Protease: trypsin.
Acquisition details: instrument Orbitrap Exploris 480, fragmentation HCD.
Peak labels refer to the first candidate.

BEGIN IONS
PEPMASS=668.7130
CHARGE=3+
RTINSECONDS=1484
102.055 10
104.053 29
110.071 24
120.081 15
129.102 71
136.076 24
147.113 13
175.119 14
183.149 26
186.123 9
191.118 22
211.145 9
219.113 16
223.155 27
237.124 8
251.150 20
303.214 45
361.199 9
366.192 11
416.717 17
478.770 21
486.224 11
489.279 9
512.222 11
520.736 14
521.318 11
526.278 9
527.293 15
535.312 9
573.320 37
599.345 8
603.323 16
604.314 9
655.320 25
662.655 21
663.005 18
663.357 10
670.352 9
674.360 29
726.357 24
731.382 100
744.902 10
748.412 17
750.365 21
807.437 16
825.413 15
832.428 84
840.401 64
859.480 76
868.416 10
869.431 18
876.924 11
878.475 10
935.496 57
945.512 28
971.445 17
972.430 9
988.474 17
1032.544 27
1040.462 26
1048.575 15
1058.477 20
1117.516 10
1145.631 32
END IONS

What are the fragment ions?
y1 147.113
y6 807.437
y7 878.475
y8 935.496
y9 1048.575
y10 1145.631
y10(2+) 573.320
b4 527.293
b5 674.360
b6 731.382
b6(2+) 366.192
b7 859.480
b8(2+) 478.770
b9(2+) 535.312
b11(2+) 599.345
b13(2+) 744.902
y1-H2O 129.102
b3-H2O(2+) 191.118
a1 102.055
imm F 120.081
imm Y 136.076

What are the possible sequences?
1. ERIQFGKPIGAYQLQQK (prob. 90%)
Apparently also in the isolation window: HIQFEANMSLTGANADKR, charge 3, m/z 668.33; its peaks: y1 175.119, b2 251.150, y2 303.214, y4 489.279, b4 526.278, y5 603.323, b5 655.320, b6 726.357, y8 832.428, b7 840.401, y9 945.512, b8 971.445, y10 1032.544, b9 1058.477